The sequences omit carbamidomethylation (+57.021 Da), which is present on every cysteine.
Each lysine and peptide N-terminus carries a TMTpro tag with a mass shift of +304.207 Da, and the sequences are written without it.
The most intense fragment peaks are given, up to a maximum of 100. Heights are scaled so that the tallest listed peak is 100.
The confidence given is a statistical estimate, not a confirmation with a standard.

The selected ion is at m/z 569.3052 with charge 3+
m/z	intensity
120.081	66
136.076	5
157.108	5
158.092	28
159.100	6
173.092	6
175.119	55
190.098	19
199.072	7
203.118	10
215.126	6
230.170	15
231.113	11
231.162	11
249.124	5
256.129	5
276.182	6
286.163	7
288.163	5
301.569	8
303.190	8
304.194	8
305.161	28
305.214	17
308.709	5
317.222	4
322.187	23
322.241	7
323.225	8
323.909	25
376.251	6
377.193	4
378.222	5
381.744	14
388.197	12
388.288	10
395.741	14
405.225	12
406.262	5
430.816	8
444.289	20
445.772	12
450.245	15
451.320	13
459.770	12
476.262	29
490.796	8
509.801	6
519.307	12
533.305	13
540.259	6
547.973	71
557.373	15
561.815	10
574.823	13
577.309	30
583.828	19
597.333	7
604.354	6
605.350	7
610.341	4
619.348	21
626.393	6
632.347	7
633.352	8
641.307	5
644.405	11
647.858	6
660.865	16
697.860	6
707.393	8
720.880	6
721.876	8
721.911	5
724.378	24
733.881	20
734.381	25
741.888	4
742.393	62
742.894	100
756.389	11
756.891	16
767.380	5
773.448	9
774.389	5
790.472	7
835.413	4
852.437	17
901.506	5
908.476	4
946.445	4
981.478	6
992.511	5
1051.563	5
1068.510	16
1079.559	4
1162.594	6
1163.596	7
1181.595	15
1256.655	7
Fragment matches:
y1 +R	175.119
y2 +F	322.187
y4 +AM[Oxidation]	540.259
y5 +T	641.307
b1^2+ +R	231.162
b4 +ISE	790.472
b4^2+	395.741
b5^2+ +Q	459.770
b6^2+ +F	533.305
b7^2+ +T	583.828
b8^2+ +A	619.348
y1-H2O	157.108
y1-NH3	158.092
y2-NH3	305.161
y3-CH4SO	405.225
y4-CH4SO	476.262
y5-CH4SO	577.309
y6-CH4SO	724.378
y7-CH4SO	852.437
y8-CH4SO	981.478
y9-CH4SO	1068.510
y10-CH4SO	1181.595
b2-NH3	557.373
b3-NH3	644.405
b4-NH3	773.448
b5-NH3	901.506
b7-H2O^2+	574.823
b8-H2O^2+	610.341
precursor-CH4SO^3+	547.973
imm(F)	120.081
intact tag	305.214
Putative IDs:
#1 RISEQFTAM[Oxidation]FR - firm, 99%
PTMs: oxidation on M9
Theoretical neutral mass: 1704.8942 Da
Mass error: -0.3 ppm
Explained intensity: 45%
Bonds covered: 8 of 10
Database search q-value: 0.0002
Measured neutral mass: 1704.894 Da

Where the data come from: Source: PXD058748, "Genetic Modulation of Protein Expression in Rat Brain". The sample comes from Rattus norvegicus. The sample: material: whole brain. The proteins underwent trypsin digestion. Fragment spectra were generated by HCD and measured on Orbitrap Fusion.